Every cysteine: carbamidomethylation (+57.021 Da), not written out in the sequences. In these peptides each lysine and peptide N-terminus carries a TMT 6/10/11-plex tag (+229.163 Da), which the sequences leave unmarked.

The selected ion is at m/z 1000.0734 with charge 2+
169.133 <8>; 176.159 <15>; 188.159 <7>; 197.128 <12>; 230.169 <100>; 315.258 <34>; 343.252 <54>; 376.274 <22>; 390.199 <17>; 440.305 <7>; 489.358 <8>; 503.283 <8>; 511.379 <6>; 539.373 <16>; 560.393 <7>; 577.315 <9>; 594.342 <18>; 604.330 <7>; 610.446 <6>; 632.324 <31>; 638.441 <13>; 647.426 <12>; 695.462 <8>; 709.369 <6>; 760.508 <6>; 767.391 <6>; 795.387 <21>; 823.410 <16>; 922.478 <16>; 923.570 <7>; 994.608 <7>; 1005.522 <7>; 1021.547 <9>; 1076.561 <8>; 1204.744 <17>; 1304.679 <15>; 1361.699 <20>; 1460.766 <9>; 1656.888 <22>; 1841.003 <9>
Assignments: 376.27: y1; 489.36: y2; 560.39: y3; 647.43: y4; 760.51: y5; 923.57: y6; 994.61: y7; 1204.74: y9; 390.20: b1; 503.28: b2; 632.32: b3; 795.39: b4; 1005.52: b6; 1076.56: b7; 604.33: a3; 767.39: a4; 230.17: cleaved tag
Call: CLEYPIAYISALK
Match confidence: 0.99
PTMs: only the fixed ones
Elemental formula: C88[13C]8H153N17[15N]2O24S
Error: +2.8 ppm
Intensity explained: 47%
Backbone bonds with an ion: 11 of 12
Protein match: Uncharacterized protein (NEMVEDRAFT_v1g221241, A7T272)
Position in protein: 68-80
Order not fixed by the main ion series: P5-I6

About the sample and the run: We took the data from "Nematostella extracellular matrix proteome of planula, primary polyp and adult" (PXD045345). Taxon: Nematostella vectensis. Protease: trypsin. The instrument in this experiment was Q Exactive.